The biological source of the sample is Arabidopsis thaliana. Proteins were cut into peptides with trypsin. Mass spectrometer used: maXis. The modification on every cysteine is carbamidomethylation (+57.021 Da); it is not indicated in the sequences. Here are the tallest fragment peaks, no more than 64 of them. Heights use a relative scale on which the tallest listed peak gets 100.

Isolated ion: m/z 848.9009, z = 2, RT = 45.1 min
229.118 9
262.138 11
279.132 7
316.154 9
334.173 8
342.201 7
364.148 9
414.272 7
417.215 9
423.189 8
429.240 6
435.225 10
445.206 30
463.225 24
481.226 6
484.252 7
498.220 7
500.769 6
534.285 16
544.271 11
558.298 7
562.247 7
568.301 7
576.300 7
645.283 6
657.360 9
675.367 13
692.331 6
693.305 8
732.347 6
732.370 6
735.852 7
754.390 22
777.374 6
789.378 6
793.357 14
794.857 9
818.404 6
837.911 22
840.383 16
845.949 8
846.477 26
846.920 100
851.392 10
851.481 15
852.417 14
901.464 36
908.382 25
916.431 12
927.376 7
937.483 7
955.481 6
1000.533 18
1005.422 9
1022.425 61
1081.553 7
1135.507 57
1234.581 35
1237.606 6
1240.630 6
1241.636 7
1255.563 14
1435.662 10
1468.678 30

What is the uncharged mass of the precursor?
1695.787 Da [(m/z − 1.00728) × 2].

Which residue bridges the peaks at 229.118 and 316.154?
The gap is 87.036, which matches serine (S), residue mass 87.032.

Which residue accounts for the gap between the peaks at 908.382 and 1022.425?
The gap equals 114.043 and corresponds to asparagine (N), which has a residue mass of 114.043.

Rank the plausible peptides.
VESFVLNDSSDEIDK, probability 99%

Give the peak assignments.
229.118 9 b2
262.138 11 y2
279.132 7 n/a
316.154 9 b3
334.173 8 n/a
342.201 7 n/a
364.148 9 int ESF
414.272 7 n/a
417.215 9 n/a
423.189 8 n/a
429.240 6 n/a
435.225 10 a4
445.206 30 b4-18
463.225 24 b4
481.226 6 n/a
484.252 7 n/a
498.220 7 n/a
500.769 6 n/a
534.285 16 n/a
544.271 11 b5-18
558.298 7 n/a
562.247 7 n/a
568.301 7 n/a
576.300 7 n/a
645.283 6 n/a
657.360 9 b6-18
675.367 13 b6
692.331 6 n/a
693.305 8 n/a
732.347 6 n/a
732.370 6 n/a
735.852 7 n/a
754.390 22 n/a
777.374 6 n/a
789.378 6 n/a
793.357 14 y7
794.857 9 n/a
818.404 6 n/a
837.911 22 n/a
840.383 16 precursor-17^2
845.949 8 n/a
846.477 26 n/a
846.920 100 n/a
851.392 10 n/a
851.481 15 n/a
852.417 14 n/a
901.464 36 n/a
908.382 25 y8
916.431 12 n/a
927.376 7 n/a
937.483 7 n/a
955.481 6 n/a
1000.533 18 n/a
1005.422 9 n/a
1022.425 61 y9
1081.553 7 n/a
1135.507 57 y10
1234.581 35 y11
1237.606 6 n/a
1240.630 6 n/a
1241.636 7 n/a
1255.563 14 n/a
1435.662 10 b13
1468.678 30 y13

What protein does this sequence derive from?
Protein prenylyltransferase superfamily protein (MJG14.18, F4K5W3), residues 91 to 105 (not unique: other genes encoding it, 5).

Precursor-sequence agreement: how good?
theoretical_mz=848.8992; error=+2.0 ppm.